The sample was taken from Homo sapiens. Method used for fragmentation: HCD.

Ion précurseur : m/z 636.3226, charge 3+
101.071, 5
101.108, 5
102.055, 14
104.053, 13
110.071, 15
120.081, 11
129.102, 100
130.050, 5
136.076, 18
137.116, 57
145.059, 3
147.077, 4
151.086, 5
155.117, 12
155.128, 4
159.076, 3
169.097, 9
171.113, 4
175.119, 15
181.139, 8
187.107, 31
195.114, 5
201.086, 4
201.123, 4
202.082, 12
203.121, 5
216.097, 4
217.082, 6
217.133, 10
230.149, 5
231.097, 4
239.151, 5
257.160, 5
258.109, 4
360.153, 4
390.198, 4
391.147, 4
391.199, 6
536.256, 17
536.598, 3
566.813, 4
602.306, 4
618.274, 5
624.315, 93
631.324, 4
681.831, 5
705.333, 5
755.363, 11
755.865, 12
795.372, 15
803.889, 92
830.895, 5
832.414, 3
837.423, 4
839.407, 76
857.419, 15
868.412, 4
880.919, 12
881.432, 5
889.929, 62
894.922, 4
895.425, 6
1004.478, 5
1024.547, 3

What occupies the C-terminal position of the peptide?
Arginine (R).

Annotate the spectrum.
mz,ion
624.315,y10²⁺
803.889,y13²⁺
839.407,y14²⁺
889.929,y15²⁺
857.419,y7
175.119,y1
795.372,y13-NH3²⁺
755.865,y12²⁺ iso1
880.919,y15-H2O²⁺
755.363,y12²⁺
120.081,imm(F)
169.097,internal-AP
101.071,imm(Q)
101.108,a1
681.831,y11²⁺
230.149,b2
830.895,y14-NH3²⁺
631.324,b11²⁺
360.153,internal-PFD

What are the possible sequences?
  KTAPFDSRFPNQNQTR [99%]

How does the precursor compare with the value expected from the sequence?
The error is +0.7 ppm relative to the theoretical m/z of 636.3221.

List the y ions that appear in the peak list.
y1, y7, y10, y11, y12, y13, y14 and y15.

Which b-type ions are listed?
b2 and b11.